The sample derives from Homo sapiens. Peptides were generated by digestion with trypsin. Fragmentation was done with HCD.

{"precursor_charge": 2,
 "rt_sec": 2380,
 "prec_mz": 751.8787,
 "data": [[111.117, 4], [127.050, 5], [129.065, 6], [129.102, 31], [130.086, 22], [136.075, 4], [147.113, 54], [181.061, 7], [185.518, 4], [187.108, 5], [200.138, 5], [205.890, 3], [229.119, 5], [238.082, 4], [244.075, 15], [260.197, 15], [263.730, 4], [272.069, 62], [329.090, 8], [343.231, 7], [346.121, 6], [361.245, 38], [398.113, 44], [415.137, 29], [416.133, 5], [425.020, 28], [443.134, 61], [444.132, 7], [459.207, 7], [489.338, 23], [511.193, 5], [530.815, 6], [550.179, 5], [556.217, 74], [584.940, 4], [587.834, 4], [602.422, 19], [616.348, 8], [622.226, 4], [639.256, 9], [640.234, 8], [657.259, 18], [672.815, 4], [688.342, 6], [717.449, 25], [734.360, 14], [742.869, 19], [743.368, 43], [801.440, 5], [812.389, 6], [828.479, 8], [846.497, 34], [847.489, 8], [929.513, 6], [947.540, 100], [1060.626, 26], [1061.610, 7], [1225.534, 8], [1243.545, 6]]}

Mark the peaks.
147.113 [y_1], 260.197 [y_2], 361.245 [y_3], 489.338 [y_4], 602.422 [y_5], 717.449 [y_6], 846.497 [y_7], 947.540 [y_8], 1060.626 [y_9], 530.815 [y_9^2], 587.834 [y_10^2], 616.348 [y_11^2], 272.069 [b_2], 329.090 [b_3], 443.134 [b_4], 556.217 [b_5], 657.259 [b_6], 129.102 [y_1-H2O], 130.086 [y_1-NH3], 343.231 [y_3-H2O], 828.479 [y_7-H2O], 639.256 [b_6-H2O], 640.234 [b_6-NH3], 244.075 [a_2], 415.137 [a_4], 742.869 [parent-H2O^2], 743.368 [parent-NH3^2], 229.119 [int. DL], 346.121 [int. TED], 459.207 [int. LTED]

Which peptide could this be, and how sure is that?
(pyro)-QC(cam)GNLTEDLKTIK
Confidence in the match: 99%

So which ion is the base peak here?
The peak at m/z 947.540 is the ion y_8, which here means the last 8 residues (TEDLKTIK), charge 1+.

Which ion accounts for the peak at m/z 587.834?
Ion: y_10^2. m/z: 587.834. Corresponds to the last 10 residues (NLTEDLKTIK), charge 2+.